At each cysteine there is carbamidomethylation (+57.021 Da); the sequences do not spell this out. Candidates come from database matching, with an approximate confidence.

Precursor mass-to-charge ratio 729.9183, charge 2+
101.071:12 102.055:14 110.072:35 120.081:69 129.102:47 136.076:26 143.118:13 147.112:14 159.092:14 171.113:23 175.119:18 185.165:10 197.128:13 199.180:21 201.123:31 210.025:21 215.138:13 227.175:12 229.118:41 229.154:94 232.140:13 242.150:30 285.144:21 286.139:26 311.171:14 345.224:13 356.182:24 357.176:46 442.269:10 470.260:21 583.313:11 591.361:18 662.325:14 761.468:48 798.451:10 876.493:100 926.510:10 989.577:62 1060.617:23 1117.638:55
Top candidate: IDIGALN(+0.98)GIFVLGR
Certainty: 0.99
Other contenders: none found
Modified residues: deamidation on N7
Elemental formula: C67H111N17O19
Monoisotopic mass: 1457.8242 Da
Intensity explained: 59%
Source protein: ATP-citrate synthase (ACLY, P53396)
Residues: 1052-1065
Protein's organism: Homo sapiens
Neutral mass: 1457.822 Da
Peak assignments:
y_8 876.493
immonium F 120.081
y_9 989.577
y_11 1117.638
y_7 761.468
internal DIGA 357.176
b_2 229.118
a_2 201.123
internal IGA 242.150
internal DIG 286.139
internal IG 171.113
y_10 1060.617
b_5 470.260
y_5 591.361
y_1 175.119
y_2 232.140
internal IG-CO 143.118
y_3 345.224
a_5 442.269

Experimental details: The analysed material came from Homo sapiens. For these spectra the fragmentation method was HCD.